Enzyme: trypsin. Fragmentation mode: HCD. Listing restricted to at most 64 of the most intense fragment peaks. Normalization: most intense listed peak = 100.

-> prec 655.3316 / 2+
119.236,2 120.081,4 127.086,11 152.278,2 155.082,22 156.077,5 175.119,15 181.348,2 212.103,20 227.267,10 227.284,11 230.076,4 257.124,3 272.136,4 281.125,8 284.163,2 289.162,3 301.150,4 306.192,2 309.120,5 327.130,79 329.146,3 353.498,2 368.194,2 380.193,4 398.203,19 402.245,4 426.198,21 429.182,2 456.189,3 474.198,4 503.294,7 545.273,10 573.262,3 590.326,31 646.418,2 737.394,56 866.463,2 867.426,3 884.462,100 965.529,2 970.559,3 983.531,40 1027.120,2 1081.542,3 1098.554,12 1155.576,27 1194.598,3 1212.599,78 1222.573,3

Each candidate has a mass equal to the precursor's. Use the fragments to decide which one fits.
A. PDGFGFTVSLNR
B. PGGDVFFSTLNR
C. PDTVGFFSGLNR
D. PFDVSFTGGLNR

B, peptide PGGDVFFSTLNR. The b and y ion matches total 5 for A, 16 for B, 4 for C and 4 for D.

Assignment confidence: 99%
Fragment ions:
m/z 175.119: y1
m/z 289.162: y2
m/z 402.245: y3
m/z 503.294: y4
m/z 590.326: y5
m/z 737.394: y6
m/z 884.462: y7
m/z 983.531: y8
m/z 1098.554: y9
m/z 1155.576: y10
m/z 1212.599: y11
m/z 155.082: b2
m/z 212.103: b3
m/z 327.130: b4
m/z 426.198: b5
m/z 573.262: b6
m/z 272.136: y2-NH3
m/z 965.529: y8-H2O
m/z 1194.598: y11-H2O
m/z 309.120: b4-H2O
m/z 127.086: a2
m/z 398.203: a5
m/z 545.273: a6
m/z 230.076: internal-GGD
m/z 329.146: internal-GGDV
m/z 120.081: immonium F